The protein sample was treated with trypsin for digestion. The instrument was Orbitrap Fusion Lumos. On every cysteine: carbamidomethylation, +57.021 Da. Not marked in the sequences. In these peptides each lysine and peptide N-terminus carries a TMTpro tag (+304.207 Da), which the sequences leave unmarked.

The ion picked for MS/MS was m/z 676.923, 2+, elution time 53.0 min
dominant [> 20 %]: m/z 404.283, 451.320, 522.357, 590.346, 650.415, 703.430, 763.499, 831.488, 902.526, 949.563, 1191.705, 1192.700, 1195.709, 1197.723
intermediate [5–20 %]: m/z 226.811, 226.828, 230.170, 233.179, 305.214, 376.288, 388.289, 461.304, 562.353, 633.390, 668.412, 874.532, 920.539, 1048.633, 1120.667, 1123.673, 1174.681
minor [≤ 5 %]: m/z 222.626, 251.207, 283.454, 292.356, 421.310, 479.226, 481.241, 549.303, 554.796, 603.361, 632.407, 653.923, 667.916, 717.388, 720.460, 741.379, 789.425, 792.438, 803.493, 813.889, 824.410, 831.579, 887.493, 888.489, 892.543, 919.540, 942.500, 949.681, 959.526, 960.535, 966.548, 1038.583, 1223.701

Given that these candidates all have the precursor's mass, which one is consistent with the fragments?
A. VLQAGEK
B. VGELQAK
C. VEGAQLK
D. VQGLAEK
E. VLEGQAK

Candidate B: VGELQAK. How many b and y ions match? 4 for A, 12 for B, 6 for C, 4 for D and 8 for E.

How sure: secure
Fragment matches: y1 (451.32), b1 (404.28), y6 (949.56), b3 (590.35), b5 (831.49), y2 (522.36), b4 (703.43), b6 (902.53), y3 (650.42), y4 (763.50), intact tag (305.21), a1 (376.29), b2 (461.30), a3 (562.35), y3-NH3 (633.39), parent-NH3^2+ (668.41), y5-H2O (874.53), y5 (892.54), parent-H2O^2+ (667.92), a5 (803.49), y3-H2O (632.41)